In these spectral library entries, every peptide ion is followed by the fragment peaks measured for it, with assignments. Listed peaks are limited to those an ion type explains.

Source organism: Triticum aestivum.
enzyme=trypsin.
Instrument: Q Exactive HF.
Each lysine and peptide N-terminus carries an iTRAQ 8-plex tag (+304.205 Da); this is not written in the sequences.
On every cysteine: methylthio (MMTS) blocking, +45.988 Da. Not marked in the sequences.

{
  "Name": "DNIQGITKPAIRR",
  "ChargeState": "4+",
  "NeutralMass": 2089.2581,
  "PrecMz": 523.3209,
  "msms": [[101.071,174,"Imm-Q"],[112.087,71,"Imm-R-NH3"],[141.102,103,"internal PA-CO"],[158.092,73,"y1-NH3"],[169.096,89,"internal PA"],[175.118,584,"y1"],[305.209,141,"whole tag"],[392.241,80,"a1"],[420.236,445,"b1"],[481.972,69,"y10^3"],[506.282,115,"a2"],[519.064,111,"precursor-NH3^4"],[519.313,128,"precursor-NH3^4 13C"],[534.278,999,"b2"],[573.371,142,"y7^2"],[595.367,132,"y5-NH3"],[612.393,195,"y5"],[619.366,69,"a3"],[629.913,62,"y8^2"],[647.362,229,"b3"],[649.910,99,"y9-NH3^2"],[658.424,450,"y9^2"],[713.941,213,"y10-NH3^2"],[722.453,285,"y10^2"],[832.441,75,"b5"]]
}
Estimated confidence: 99%